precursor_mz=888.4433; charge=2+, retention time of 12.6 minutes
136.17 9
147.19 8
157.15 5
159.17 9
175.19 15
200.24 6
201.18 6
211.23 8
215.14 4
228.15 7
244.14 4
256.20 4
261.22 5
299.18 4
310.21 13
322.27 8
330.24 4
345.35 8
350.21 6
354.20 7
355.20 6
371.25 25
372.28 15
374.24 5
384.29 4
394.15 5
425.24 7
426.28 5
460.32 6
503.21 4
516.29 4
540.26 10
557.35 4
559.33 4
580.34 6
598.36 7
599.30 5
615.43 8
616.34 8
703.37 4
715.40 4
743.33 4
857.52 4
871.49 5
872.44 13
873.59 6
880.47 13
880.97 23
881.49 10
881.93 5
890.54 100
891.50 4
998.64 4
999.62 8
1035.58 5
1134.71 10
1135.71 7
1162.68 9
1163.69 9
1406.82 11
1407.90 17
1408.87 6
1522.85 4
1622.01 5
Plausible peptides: {"RVDANSVNAAYPSQAGR": 0.90}
Monoisotopic mass: 1774.8711 Da
Precursor mass error: +0.6 ppm
Bond coverage: 5 of 16
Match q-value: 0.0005
Protein match: Collagen alpha-1(IV) chain isoform X1 (LOC725926, A0A7M7G9D4)
Residues: 289-305
Precursor neutral mass: 1774.872 Da
Order not shown by the fragments: R1-V2, A4-A10, P12-G16
Explained peaks:
* 136.17 = Y immonium
* 157.15 = y1-18
* 175.19 = y1
* 215.14 = y2-17
* 228.15 = a2
* 256.20 = b2
* 354.20 = b3-17
* 371.25 = b3
* 598.36 = y6-17
* 615.43 = y6
* 703.37 = y14^2+
* 998.64 = b10

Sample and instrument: Source species: Apis mellifera. Conditions of this sample: material: hemocytes; extract: cell-surface tryptic shaving peptides. Enzyme used for proteolysis: trypsin. How were the spectra acquired? On Orbitrap Exploris 240, using HCD. Fragment m/z values are accurate only to about 0.5.